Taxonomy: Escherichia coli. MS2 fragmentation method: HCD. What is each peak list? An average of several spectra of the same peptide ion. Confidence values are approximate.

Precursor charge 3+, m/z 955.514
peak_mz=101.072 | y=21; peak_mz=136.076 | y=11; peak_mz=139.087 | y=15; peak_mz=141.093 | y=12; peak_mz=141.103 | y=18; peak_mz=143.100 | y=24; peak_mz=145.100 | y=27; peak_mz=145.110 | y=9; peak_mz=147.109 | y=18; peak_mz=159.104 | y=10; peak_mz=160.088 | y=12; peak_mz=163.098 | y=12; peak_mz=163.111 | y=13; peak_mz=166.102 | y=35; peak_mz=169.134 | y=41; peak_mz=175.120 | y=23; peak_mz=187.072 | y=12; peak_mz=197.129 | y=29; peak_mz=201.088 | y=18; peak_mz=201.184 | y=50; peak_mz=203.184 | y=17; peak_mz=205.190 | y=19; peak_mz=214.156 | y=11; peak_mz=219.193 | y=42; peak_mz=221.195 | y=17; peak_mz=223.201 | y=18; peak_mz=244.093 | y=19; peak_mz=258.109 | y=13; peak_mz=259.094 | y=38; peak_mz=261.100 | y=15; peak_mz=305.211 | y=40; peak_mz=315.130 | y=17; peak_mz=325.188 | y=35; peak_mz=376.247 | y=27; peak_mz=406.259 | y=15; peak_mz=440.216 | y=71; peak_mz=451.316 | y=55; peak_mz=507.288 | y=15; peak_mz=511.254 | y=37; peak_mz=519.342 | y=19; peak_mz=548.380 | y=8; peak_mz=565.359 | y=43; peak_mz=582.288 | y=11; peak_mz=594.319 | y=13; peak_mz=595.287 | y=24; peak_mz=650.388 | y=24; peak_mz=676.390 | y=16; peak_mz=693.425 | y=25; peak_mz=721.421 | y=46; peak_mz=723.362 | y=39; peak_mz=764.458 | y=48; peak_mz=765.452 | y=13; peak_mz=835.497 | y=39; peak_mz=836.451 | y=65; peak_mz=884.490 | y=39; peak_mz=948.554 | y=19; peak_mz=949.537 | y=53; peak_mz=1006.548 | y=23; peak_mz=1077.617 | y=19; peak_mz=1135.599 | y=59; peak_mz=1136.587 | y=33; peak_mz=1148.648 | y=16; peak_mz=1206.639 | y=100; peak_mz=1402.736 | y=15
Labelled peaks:
y1	451.316
y2	565.359
y3	693.425
y4	764.458
y5	835.497
y6	948.554
y7	1077.617
y8	1148.648
b1	376.247
b2	507.288
b3	594.319
b4	723.362
b5	836.451
b6	949.537
b7	1006.548
b8	1135.599
b9	1206.639
b11	1402.736
y3-NH3	676.390
internal-GEA	258.109
internal-QDA	315.130
internal-PVQ	325.188
internal-PVQD	440.216
internal-PVQDA	511.254
internal-PVQDAA	582.288
imm(Q)	101.072
tag ion	305.211
y4 isotope	765.452
b8 isotope	1136.587
Best candidate: [+304.2054]-AMSELLGEAPVQDAAEIAAQNK[+304.2054] (near certain)
Elemental formula: C109[13C]14H206N32[15N]2O41S
Matched intensity: 56%
Cleavages seen: 18 of 21
Order not shown by the fragments: P10-V11, Q12-A14